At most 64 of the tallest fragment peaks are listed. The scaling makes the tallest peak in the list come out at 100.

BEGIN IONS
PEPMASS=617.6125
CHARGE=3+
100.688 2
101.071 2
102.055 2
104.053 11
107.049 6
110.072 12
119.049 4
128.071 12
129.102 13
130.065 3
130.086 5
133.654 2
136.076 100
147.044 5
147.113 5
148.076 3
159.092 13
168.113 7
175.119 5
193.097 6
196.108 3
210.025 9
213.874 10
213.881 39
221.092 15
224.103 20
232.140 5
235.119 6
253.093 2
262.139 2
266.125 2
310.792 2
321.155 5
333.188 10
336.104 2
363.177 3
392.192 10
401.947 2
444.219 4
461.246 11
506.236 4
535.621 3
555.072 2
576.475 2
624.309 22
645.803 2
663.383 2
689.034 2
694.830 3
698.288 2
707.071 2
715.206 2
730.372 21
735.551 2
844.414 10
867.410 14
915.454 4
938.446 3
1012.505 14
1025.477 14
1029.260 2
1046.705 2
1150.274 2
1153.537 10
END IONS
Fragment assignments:
175.119,y1 +R
232.140,y2 +G
333.188,y3 +T
461.246,y4 +Q
624.309,y5 +Y
867.410,y7 +GW
938.446,y8 +A
1025.477,y9 +S
1153.537,y10 +Q
645.803,y11^2+ +H
221.092,b2 +YG
698.288,b6
444.219,y4-NH3
193.097,a2
235.119,PH internal
266.125,HQ internal
363.177,PHQ internal
101.071,immonium Q
102.055,immonium E
110.072,immonium H
136.076,immonium Y
159.092,immonium W
Peptide matches:
- YGENPHQSAGWYQTGR (very high, 99%)
PTMs: none; Theoretical neutral mass: 1849.8132 Da; Error: +1.3 ppm; Intensity explained: 50%; Observed mass: 1849.816 Da; Order not fixed by the main ion series: Y1-G2, E3-P5, G10-W11

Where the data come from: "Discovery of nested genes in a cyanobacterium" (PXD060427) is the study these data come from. Sample: Synechocystis sp. PCC 6803. High-density culture, rhamnose induction 24 h, bead lysis, DDM solubilisation, anti-FLAG M2 co-IP, FLAG peptide elution; Lys-C/trypsin digestion, StageTip cleanup; EASY-nLC 1200 C18 36 min gradient, Q Exactive HF DDA top7 HCD. Recorded for this sample: strain: PCC 6803; material: cells; genotype: wild type with plasmid pVZ322S expressing Slr1079-3xFLAG; treatment: bait: Slr1079-3xFLAG; time: 24 h after rhamnose induction; medium: CD medium (high-density cultivation); extract: anti-FLAG co-immunoprecipitation eluate. Peptides were generated by digestion with trypsin. Instrument of acquisition: Q Exactive HF. Fragment m/z values are singly charged equivalents where a charge could be assigned, and as recorded otherwise.